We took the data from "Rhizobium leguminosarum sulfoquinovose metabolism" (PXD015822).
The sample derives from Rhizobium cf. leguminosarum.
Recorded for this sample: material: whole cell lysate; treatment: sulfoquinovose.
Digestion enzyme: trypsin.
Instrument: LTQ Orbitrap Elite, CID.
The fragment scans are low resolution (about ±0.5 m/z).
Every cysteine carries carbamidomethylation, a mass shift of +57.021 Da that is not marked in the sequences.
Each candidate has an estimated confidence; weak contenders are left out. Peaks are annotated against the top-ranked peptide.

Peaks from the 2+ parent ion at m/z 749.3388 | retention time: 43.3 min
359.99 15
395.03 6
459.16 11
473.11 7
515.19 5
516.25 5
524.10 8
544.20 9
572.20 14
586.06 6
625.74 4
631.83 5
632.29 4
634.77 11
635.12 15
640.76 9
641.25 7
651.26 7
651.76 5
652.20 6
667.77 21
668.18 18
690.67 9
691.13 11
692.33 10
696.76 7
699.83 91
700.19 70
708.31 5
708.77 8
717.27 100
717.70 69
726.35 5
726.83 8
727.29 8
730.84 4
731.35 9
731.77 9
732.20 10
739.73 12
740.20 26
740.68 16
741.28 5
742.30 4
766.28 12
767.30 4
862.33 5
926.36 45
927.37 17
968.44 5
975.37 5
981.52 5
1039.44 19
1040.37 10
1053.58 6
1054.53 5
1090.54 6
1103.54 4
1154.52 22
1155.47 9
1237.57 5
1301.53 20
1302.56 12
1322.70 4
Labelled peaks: 395.03: y3; 459.16: b4; 524.10: y4; 544.20: a5; 572.20: b5; 651.26: y10++; 699.83: y11++; 732.20: b6; 740.20: parent-H2O++; 766.28: y6; 767.30: y6 M+1; 926.36: y7; 927.37: y7 M+1; 1039.44: y8; 1040.37: y8 M+1; 1103.54: b9; 1154.52: y9; 1155.47: y9 M+1; 1301.53: y10; 1302.56: y10 M+1
Peptide: VPFDICNQEM[+15.9949]TK (99%)
PTMs: oxidation on M10
Matched intensity: 39%